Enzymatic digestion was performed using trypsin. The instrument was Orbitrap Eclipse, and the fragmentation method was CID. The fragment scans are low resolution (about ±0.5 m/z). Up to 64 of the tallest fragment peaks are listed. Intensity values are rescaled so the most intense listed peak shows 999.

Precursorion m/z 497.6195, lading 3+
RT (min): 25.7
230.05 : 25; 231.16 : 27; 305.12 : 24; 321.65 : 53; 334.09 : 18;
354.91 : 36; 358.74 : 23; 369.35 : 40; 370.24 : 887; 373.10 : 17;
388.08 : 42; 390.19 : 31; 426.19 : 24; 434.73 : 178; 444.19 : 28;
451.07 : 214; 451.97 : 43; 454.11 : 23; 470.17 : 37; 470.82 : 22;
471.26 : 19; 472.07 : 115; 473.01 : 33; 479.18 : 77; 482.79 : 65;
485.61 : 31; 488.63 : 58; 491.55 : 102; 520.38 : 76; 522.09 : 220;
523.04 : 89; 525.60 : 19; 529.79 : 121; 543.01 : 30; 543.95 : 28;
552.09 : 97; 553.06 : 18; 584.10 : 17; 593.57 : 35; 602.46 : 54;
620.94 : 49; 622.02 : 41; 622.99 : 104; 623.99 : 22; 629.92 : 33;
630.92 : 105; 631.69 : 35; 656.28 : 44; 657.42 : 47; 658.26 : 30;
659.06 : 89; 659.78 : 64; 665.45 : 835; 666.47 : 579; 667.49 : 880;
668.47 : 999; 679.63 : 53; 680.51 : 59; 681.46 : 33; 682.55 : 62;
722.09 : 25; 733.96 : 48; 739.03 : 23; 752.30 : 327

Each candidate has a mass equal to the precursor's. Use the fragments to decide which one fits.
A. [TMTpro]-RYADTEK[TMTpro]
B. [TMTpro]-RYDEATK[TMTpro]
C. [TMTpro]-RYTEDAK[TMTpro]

(B)

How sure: 0.98
What each peak is: y1+ (451.07); y2+ (552.09); y3+ (622.99); y4+ (752.30); b3++ (370.24); b4++ (434.73); prec-H2O+++ (491.55); y1+ isotope (451.97); y2+ isotope (553.06); y3+ isotope (623.99)